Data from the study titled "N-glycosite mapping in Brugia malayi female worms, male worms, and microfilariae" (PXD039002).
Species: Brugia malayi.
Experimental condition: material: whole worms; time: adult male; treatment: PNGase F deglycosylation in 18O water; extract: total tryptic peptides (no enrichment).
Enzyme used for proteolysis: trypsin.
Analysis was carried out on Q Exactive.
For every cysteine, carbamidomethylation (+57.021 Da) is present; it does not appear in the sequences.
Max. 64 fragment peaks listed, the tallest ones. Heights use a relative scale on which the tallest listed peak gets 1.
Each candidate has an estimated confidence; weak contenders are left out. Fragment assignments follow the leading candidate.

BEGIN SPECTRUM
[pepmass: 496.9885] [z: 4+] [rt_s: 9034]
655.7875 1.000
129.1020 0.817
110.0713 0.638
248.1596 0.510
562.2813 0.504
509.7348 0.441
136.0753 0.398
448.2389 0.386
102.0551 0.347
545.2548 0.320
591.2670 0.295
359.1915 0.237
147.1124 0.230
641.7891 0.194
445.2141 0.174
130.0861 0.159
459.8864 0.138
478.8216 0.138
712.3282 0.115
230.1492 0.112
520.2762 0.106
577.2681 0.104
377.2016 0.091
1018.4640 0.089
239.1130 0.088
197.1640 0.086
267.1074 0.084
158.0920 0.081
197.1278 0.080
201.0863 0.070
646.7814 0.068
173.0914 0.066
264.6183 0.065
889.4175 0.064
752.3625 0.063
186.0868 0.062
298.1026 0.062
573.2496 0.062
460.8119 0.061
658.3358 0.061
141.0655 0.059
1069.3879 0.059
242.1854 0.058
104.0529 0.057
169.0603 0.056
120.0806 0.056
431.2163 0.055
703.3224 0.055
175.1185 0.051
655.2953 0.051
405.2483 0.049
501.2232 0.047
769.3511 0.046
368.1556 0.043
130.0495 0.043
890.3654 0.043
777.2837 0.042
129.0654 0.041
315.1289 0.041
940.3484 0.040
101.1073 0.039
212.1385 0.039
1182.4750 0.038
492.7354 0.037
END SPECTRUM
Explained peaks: 147.1124 [y(1) +K], 248.1596 [y(2) +T], 377.2016 [y(3) +E], 448.2389 [y(4) +A], 562.2813 [y(5) +N], 242.1854 [b(2) +KL], 405.2483 [b(3) +Y], 520.2762 [b(4) +D], 752.3625 [b(6) +MT], 889.4175 [b(7) +H], 445.2141 [b(7)²⁺], 1018.4640 [b(8) +E], 509.7348 [b(8)²⁺], 591.2670 [b(9)²⁺ +Y], 655.7875 [b(10)²⁺ +E], 712.3282 [b(11)²⁺ +I], 769.3511 [b(12)²⁺ +N], 129.1020 [y(1)-H2O], 130.0861 [y(1)-NH3], 230.1492 [y(2)-H2O], 359.1915 [y(3)-H2O], 431.2163 [y(4)-NH3], 545.2548 [y(5)-NH3], 658.3358 [y(6)-NH3], 501.2232 [b(8)-NH3²⁺], 646.7814 [b(10)-H2O²⁺], 703.3224 [b(11)-H2O²⁺], 101.1073 [a(1)], 492.7354 [prec-NH3⁴⁺], 158.0920 [int NA-CO], 173.0914 [int AE-CO], 186.0868 [int NA], 201.0863 [int AE], 239.1130 [int TH], 267.1074 [int HE], 315.1289 [int NAE], 368.1556 [int THE], 102.0551 [imm E], 104.0529 [imm M], 110.0713 [imm H], 136.0753 [imm Y]
Call: KLYDMTHEYEINAETK
Match confidence: 99%
Alternative assignments: none
PTMs: none | Formula: C87H133N21O30S | Calculated monoisotopic mass: 1983.9248 Da | Precursor error: +0.1 ppm | Share of listed intensity explained: 84% | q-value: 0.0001 | From protein: Major antigen, putative (Bma-lfi-1.1, A0A4E9FCT2) | Protein positions: 378-393 | Species: Brugia malayi | Neutral mass: 1983.925 Da | Order not fixed by the main ion series: K1-L2, M5-T6